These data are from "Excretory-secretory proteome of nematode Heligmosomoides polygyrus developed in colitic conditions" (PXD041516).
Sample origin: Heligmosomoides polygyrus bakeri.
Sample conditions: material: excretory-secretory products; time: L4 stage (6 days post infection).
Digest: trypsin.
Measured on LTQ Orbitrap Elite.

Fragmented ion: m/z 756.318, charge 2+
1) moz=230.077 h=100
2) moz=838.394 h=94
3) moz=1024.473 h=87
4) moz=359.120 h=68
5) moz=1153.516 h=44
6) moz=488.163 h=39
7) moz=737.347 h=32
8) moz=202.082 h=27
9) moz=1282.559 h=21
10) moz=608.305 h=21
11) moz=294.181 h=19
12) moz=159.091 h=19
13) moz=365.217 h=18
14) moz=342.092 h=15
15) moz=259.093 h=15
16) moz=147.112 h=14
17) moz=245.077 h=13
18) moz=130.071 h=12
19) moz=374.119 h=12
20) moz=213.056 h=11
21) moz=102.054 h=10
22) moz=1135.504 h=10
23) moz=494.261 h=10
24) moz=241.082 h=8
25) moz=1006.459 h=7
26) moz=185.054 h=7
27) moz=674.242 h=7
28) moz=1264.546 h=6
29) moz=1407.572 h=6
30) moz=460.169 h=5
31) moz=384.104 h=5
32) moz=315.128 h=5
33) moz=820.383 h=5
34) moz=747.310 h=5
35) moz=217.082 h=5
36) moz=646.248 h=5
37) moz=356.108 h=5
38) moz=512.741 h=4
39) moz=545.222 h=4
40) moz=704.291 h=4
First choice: NDEEWTENEAFK
How sure: secure
Modifications: none
Formula: C65H90N16O26
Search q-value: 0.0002
Precursor neutral mass: 1510.621 Da
Order not shown by the fragments: N1-D2
Matched peaks: 147.112 (y1 +K) | 294.181 (y2 +F) | 365.217 (y3 +A) | 494.261 (y4 +E) | 608.305 (y5 +N) | 737.347 (y6 +E) | 838.394 (y7 +T) | 1024.473 (y8 +W) | 512.741 (y8(2+)) | 1153.516 (y9 +E) | 1282.559 (y10 +E) | 230.077 (b2 +ND) | 359.120 (b3 +E) | 488.163 (b4 +E) | 674.242 (b5 +W) | 820.383 (y7-18) | 1006.459 (y8-18) | 1135.504 (y9-18) | 1264.546 (y10-18) | 342.092 (b3-17) | 202.082 (a2) | 460.169 (a4) | 646.248 (a5) | 747.310 (prec-18(2+)) | 217.082 (DE-28 internal) | 241.082 (EE-18 internal) | 245.077 (DE internal) | 259.093 (EE internal) | 315.128 (NEA internal) | 356.108 (DEE-18 internal) | 374.119 (DEE internal) | 102.054 (immonium E) | 159.091 (immonium W)